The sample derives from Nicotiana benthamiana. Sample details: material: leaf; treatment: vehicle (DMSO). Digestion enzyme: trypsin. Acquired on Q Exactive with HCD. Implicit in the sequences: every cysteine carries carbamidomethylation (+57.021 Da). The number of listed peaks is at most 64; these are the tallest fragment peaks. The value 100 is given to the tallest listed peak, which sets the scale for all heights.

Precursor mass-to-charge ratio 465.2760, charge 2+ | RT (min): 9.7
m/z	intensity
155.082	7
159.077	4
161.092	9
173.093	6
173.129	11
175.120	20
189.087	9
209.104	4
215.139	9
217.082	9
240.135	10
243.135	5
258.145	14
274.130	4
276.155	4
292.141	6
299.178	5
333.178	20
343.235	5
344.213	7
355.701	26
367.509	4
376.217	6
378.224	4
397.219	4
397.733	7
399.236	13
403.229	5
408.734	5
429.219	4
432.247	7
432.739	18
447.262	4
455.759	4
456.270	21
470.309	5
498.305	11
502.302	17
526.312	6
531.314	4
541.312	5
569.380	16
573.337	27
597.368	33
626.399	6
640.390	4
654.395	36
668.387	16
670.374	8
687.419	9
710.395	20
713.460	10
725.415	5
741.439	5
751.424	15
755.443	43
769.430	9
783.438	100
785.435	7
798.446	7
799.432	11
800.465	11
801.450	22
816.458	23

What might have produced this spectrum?
IERVVGEK
Assignment confidence: 99%

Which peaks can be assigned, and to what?
215.139 a2+, 243.135 b2+, 258.145 y2-H2O+, 276.155 y2+, 333.178 y3+, 344.213 y6++, 399.236 b3+, 408.734 y7++, 432.247 y4+, 456.270 precursor-H2O++, 470.309 a4+, 498.305 b4+, 531.314 y5+, 569.380 a5+, 597.368 b5+, 626.399 a6+, 654.395 b6+, 687.419 y6+, 755.443 a7+, 783.438 b7+, 798.446 y7-H2O+, 799.432 y7-NH3+, 816.458 y7+
Probable co-eluting peptide: AM(ox)HAVIDR (2+, m/z 464.74): 175.120 y1+, 403.229 y3+, 502.302 y4+, 573.337 y5+, 710.395 y6+